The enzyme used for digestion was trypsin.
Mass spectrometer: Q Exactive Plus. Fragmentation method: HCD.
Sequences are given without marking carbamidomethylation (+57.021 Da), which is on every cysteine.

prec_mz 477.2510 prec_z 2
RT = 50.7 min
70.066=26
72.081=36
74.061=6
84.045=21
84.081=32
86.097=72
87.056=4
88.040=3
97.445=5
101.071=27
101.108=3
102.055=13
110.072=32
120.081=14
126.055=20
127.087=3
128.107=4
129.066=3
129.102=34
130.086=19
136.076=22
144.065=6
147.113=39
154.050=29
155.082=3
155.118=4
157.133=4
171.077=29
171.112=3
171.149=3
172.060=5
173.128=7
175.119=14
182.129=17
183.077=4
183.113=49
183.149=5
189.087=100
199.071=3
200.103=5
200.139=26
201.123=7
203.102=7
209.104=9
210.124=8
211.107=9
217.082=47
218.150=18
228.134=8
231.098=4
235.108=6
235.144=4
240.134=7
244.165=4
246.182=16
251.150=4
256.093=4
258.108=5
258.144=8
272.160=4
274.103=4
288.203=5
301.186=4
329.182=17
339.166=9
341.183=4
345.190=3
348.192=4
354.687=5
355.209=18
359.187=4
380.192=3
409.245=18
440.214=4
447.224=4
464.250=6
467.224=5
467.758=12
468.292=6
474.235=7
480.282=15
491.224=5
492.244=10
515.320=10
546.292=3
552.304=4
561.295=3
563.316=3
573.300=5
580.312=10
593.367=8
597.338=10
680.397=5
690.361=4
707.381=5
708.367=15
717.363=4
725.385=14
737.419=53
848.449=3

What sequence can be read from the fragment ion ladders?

Since the precursor at m/z 477.2510 has charge 2+, its neutral mass is 952.487 Da.

y ions: C-terminus first, starting mass water plus a proton (19.018):
y1 147.113: +128.095 = K
y2 246.182: +99.069 = V
y3 409.245: +163.063 = Y
y4 480.282: +71.037 = A
y5 593.367: +113.085 = L/I
y6 680.397: +87.030 = S
y7 737.419: +57.022 = G
MH+ minus the last y ion: 216.08 = tentatively D + T, or E + S, order unknown

We read the b series from the N-terminus, starting from a proton (1.007):
b2 217.082: +216.075 = tentatively D + T, or E + S, order unknown
b3 274.103: +57.021 = G

Putting the steps together: {216.075}GSLAYVK. This is not a full sequence. I and L are not distinguished.

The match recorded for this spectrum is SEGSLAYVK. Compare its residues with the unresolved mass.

216.075 = SE (calculated 216.075)
Total: 952.487 Da calculated, 952.487 Da from the precursor.

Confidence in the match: confident, 99%
Peak assignments:
m/z 147.113: y1
m/z 246.182: y2
m/z 409.245: y3
m/z 480.282: y4
m/z 593.367: y5
m/z 680.397: y6
m/z 737.419: y7
m/z 217.082: b2
m/z 274.103: b3
m/z 129.102: y1-H2O
m/z 130.086: y1-NH3
m/z 848.449: y8-H2O
m/z 199.071: b2-H2O
m/z 256.093: b3-H2O
m/z 189.087: a2
m/z 240.134: internal-GSL-H2O
m/z 258.144: internal-GSL
m/z 272.160: internal-SLA
m/z 329.182: internal-GSLA
m/z 348.192: internal-LAY
m/z 72.081: V immonium
m/z 84.045: E-H2O immonium
m/z 84.081: K-NH3 immonium
m/z 86.097: L/I immonium
m/z 101.108: K immonium
m/z 102.055: E immonium
m/z 136.076: Y immonium